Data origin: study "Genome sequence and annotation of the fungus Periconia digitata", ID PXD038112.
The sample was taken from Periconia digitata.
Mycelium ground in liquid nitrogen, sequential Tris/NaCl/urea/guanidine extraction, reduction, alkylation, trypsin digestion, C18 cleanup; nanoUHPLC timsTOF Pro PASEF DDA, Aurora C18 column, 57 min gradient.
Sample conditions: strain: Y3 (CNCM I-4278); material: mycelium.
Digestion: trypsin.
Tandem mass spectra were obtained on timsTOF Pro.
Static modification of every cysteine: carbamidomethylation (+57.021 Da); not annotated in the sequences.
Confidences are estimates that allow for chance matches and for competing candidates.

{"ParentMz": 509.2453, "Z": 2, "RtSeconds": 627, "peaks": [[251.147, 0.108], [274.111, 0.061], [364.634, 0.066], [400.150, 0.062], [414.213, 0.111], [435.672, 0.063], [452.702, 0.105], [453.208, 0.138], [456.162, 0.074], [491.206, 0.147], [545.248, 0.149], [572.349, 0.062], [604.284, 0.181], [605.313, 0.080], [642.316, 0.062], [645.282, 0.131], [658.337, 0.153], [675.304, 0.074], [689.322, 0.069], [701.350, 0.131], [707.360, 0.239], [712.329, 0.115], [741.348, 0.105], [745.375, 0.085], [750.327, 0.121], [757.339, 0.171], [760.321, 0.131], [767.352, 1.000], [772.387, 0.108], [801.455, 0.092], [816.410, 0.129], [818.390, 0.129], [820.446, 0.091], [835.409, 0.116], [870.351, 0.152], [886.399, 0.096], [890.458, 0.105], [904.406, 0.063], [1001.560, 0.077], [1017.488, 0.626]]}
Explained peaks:
- y4, 491.206
- y5, 604.284
- y6, 767.352
- y7, 904.406
- y7++, 452.702
- b2, 251.147
- b3, 414.213
- b5, 642.316
- b6, 757.339
- y6-NH3, 750.327
- y7-H2O, 886.399
- parent, 1017.488
Call: LHYLDDNK
Certainty: secure
Modifications: none
Calculated mass: 1016.4927 Da
Precursor error: -16.4 ppm
Explained intensity: 48%
Bonds covered: 6 of 7
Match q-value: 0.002
Organism: Periconia digitata
Observed mass: 1016.476 Da
Specificity: one end was not made by the enzyme
Order not fixed by the main ion series: N7-K8